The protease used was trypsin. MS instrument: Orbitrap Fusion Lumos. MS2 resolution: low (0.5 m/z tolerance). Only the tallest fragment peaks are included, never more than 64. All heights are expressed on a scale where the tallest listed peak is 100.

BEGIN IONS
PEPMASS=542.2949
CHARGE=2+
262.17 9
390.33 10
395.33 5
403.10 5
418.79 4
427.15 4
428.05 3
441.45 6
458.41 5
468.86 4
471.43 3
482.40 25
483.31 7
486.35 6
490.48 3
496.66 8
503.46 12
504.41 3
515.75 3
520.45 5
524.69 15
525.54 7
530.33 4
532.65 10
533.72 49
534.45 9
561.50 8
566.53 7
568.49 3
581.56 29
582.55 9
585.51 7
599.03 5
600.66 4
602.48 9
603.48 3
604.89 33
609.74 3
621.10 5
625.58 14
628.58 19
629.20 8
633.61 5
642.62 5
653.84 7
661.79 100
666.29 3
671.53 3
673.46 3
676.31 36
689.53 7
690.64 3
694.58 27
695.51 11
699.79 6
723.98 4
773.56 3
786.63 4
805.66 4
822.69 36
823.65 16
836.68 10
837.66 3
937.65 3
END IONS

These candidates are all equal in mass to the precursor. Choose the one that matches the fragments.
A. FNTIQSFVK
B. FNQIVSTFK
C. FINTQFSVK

B, sequence FNQIVSTFK. Totals of matched b and y ions: 4 for A, 12 for B and 3 for C.

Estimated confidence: near certain, 99%
Identified fragments: 262.17 = b2 | 390.33 = b3 | 395.33 = y3 | 468.86 = y8^2 | 482.40 = y4 | 483.31 = y4 iso1 | 486.35 = b4-NH3 | 503.46 = b4 | 504.41 = b4 iso1 | 533.72 = precursor-H2O^2 | 581.56 = y5 | 582.55 = y5 iso1 | 585.51 = b5-NH3 | 602.48 = b5 | 603.48 = b5 iso1 | 671.53 = b6-H2O | 689.53 = b6 | 690.64 = b6 iso1 | 694.58 = y6 | 695.51 = y6 iso1 | 773.56 = b7-NH3 | 805.66 = y7-NH3 | 822.69 = y7 | 823.65 = y7 iso1 | 937.65 = b8